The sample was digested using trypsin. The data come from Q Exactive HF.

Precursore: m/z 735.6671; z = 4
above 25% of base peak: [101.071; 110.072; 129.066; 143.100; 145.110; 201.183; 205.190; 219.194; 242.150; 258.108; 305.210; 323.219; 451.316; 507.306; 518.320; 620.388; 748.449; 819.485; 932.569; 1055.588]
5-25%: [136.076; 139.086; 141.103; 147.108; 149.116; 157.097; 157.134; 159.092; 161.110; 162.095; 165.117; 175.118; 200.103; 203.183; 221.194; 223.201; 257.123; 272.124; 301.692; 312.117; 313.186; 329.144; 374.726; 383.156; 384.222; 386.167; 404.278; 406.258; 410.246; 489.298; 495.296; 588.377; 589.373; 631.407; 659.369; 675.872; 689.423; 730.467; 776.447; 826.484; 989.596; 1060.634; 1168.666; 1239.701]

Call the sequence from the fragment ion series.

The 4+ precursor ion, m/z 735.6671, has neutral mass 2938.639 Da.

Beginning at water plus a proton (19.018), read the y ions from the C-terminus:
y1 451.316: +432.298 = K(+304.21)
y2 588.377: +137.061 = H
y3 689.423: +101.046 = T
y4 826.484: +137.061 = H
y6 1055.588: +229.104 = a gap, perhaps Q + T
y7 1168.666: +113.078 = L/I
y8 1239.701: +71.035 = A
Last y -> MH+ (whole peptide): 1699.95 = an open gap

b-ion ladder, read starting at the N-terminus, from a single proton (1.007):
b1 406.258: +405.251 = T with the terminal +304.21
b2 507.306: +101.048 = T
b3 620.388: +113.082 = L/I
b4 748.449: +128.061 = Q
b5 819.485: +71.036 = A
b6 932.569: +113.084 = L/I
b7 989.596: +57.027 = G
b8 1060.634: +71.038 = A

Given the precursor mass, the b ion at 1060.634 and the y ion at 1239.701 break bonds that are 640.32 apart: an open gap

The steps fix (itraq8)-TTLQALGA{640.32}AL{229.104}HTHK(itraq8), where a mass stands for residues that they leave open. I and L are not distinguished.

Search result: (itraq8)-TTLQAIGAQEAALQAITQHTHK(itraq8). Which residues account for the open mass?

QEAALQ accounts for the 640.32 gap (calc. 640.318).
TQ accounts for the 229.104 gap (calc. 229.106).
Calculated mass 2938.645 Da; observed 2938.639 Da.

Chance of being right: 99%
Fragment assignments:
- 819.485: b5
- 451.316: y1
- 748.449: b4
- 110.072: Imm-H
- 101.071: Imm-Q
- 507.306: b2
- 620.388: b3
- 932.569: b6
- 242.150: internal AIG
- 305.210: tag ion
- 1055.588: y6
- 588.377: y2
- 689.423: y3
- 826.484: y4
- 313.186: internal LQA
- 1060.634: b8
- 989.596: b7
- 257.123: internal GAQ
- 489.298: b2-H2O
- 329.144: internal AQE
- 406.258: b1
- 1239.701: y8
- 386.167: internal GAQE
- 1168.666: y7
- 675.872: y9-NH3++
- 776.447: y11++
- 384.222: internal AALQ
- 272.124: internal EAA